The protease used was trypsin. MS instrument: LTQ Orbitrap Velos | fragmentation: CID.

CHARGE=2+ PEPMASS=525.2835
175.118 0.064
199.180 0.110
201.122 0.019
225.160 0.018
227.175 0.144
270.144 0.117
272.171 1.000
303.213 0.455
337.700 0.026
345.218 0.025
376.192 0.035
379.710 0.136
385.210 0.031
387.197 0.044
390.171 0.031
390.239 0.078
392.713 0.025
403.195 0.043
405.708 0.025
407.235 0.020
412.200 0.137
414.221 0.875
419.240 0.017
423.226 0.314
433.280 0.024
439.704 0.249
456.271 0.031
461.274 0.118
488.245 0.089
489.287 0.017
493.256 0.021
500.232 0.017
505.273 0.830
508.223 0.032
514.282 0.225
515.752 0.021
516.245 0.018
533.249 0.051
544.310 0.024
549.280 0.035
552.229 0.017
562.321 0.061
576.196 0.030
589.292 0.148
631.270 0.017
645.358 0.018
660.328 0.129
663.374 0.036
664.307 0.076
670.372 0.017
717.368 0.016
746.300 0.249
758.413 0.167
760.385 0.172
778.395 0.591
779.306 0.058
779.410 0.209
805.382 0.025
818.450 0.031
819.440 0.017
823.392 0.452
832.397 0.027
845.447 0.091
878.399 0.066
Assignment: ILYATTDPR, 99%
Modifications: none; Elemental formula: C47H76N12O15; Intensity explained: 42%; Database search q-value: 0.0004; Neutral mass: 1048.552 Da
Identified fragments:
175.118 → y1
199.180 → a2
227.175 → b2
272.171 → y2
387.197 → y3
390.239 → b3
403.195 → y7-H2O++
412.200 → y7++
433.280 → a4
461.274 → b4
488.245 → y4
544.310 → b5-H2O
562.321 → b5
589.292 → y5
645.358 → b6-H2O
660.328 → y6
663.374 → b6
760.385 → b7-H2O
778.395 → b7
805.382 → y7-H2O
823.392 → y7